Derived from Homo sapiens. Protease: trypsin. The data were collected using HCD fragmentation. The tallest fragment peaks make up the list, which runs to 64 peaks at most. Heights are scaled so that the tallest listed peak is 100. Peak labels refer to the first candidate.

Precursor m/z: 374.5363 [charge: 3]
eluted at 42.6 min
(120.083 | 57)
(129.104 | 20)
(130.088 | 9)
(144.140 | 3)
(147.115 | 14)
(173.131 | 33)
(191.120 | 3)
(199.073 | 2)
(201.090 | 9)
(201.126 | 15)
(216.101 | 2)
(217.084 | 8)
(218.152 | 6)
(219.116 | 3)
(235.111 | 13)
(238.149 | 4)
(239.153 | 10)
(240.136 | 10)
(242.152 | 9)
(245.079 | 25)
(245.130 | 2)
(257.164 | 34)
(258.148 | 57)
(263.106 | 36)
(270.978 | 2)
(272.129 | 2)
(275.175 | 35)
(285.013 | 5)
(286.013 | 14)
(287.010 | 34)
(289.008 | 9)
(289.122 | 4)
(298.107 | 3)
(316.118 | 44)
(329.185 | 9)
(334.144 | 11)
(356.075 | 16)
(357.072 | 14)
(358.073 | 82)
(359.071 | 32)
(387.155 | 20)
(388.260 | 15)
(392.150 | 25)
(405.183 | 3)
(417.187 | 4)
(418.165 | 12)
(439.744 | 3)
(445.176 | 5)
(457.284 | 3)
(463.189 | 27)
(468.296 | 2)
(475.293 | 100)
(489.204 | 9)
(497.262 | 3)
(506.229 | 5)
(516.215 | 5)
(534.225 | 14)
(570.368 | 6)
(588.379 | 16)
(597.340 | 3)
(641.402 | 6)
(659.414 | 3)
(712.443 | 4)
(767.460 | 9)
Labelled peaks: y1+ 147.115, y2+ 275.175, y3+ 388.260, y4+ 475.293, y4++ 238.149, y5+ 588.379, y6+ 659.414, b2+ 263.106, b3+ 392.150, b4+ 463.189, b5+ 534.225, y1-H2O+ 129.104, y1-NH3+ 130.088, y2-H2O+ 257.164, y2-NH3+ 258.148, y4-H2O+ 457.284, y5-H2O+ 570.368, y6-H2O+ 641.402, y7-H2O+ 712.443, b4-H2O+ 445.176, b5-H2O+ 516.215, a2+ 235.111, a5+ 506.229, internal-LS-CO 173.131, internal-EA 201.090, internal-LS 201.126, internal-DE-CO 217.084, internal-IQ 242.152, internal-DE 245.079, internal-EAA 272.129, internal-DEA-H2O 298.107, internal-DEA 316.118, internal-SIQ 329.185, internal-DEAA 387.155, immonium F 120.083
Best match: FDEAALSIQK
Chance of being right: 0.99
Also possible: n/a
Mods: none
Formula: C50H80N12O17
Theoretical neutral mass: 1120.5764 Da
Error: +9.5 ppm
Bonds covered: 8 of 9
Organism: Homo sapiens
Order not fixed by the main ion series: F1-D2